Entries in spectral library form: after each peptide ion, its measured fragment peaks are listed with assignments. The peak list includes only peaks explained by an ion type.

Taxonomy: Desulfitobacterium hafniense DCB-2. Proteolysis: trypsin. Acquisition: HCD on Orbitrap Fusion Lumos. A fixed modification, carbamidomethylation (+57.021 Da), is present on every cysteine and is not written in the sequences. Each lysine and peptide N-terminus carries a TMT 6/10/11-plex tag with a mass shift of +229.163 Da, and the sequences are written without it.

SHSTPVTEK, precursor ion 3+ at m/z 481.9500
110.072	5	imm H
169.135	41	internal PV-CO
171.114	1	internal TP-CO
197.130	12	internal PV
199.110	1	internal TP
201.125	1	internal VT
203.104	2	internal TE-CO
225.100	1	internal HS
227.636	18	b2++
230.172	22	cleaved tag
231.100	1	internal TE
244.160	1	y2-H2O++
262.148	20	b3-H2O++
271.153	12	b3++
280.168	3	internal TPV-H2O
289.210	3	a1
298.179	3	internal TPV
312.672	18	b4-H2O++
317.206	15	b1
321.677	5	b4++
361.199	6	b5-H2O++
376.280	35	y1
392.746	3	y5-H2O++
401.751	3	y5++
426.271	12	a2
436.255	4	b2-H2O
454.266	36	b2
487.313	5	y2-H2O
505.323	31	y2
513.303	7	a3
523.288	9	b3-H2O
541.299	25	b3
588.361	4	y3-H2O
606.372	100	y3
614.352	12	a4
624.336	14	b4-H2O
642.347	22	b4
687.431	3	y4-H2O
705.441	23	y4
784.483	2	y5-H2O
802.494	21	y5
Confidence: 99%

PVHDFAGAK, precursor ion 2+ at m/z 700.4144
110.072	13	imm H
230.172	100	cleaved tag
327.226	4	b1
339.696	2	b4++
376.279	21	y1
398.300	32	a2
400.165	4	internal HDF
426.295	36	b2
447.317	9	y2
471.203	2	internal HDFA
487.770	4	y7++
504.339	23	y3
535.360	11	a3
558.350	2	y4-NH3
563.355	14	b3
575.377	20	y4
678.383	53	b4
722.446	47	y5
797.457	5	a5
819.465	2	y6-H2O
825.452	14	b5
837.474	32	y6
868.495	4	a6
896.490	11	b6
953.512	9	b7
974.533	36	y7
996.555	4	a8
1024.554	8	b8
1073.603	7	y8
Confidence: 99%